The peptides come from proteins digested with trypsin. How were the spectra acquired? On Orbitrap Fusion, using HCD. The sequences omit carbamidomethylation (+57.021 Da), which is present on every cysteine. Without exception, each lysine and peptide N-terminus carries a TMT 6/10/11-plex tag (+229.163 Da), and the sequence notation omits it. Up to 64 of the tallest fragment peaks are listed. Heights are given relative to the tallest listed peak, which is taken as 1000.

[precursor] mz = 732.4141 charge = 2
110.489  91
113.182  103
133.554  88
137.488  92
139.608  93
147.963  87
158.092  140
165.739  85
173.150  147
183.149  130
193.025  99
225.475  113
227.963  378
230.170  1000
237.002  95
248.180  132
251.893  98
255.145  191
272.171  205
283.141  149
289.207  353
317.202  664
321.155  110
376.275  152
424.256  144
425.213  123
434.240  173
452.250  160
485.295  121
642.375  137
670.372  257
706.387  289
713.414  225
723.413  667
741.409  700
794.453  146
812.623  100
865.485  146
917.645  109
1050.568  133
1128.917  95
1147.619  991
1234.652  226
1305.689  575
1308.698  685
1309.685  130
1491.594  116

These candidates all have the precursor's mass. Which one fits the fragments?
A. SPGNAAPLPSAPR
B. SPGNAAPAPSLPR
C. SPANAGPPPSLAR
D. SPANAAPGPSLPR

Choose D, SPANAAPGPSLPR. Matched ions (b and y): 4 for A, 4 for B, 7 for C and 10 for D.

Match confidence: 99%
Marked peaks:
158.092	y1-NH3
230.170	whole tag
255.145	y2-NH3
272.171	y2
283.141	PAN internal
289.207	a1
317.202	b1
425.213	PANAA internal
452.250	PGPSL internal
485.295	b3
642.375	a5
670.372	b5
706.387	y7-NH3
713.414	a6
723.413	y7
741.409	b6
794.453	y8
865.485	y9
1050.568	y11
1147.619	y12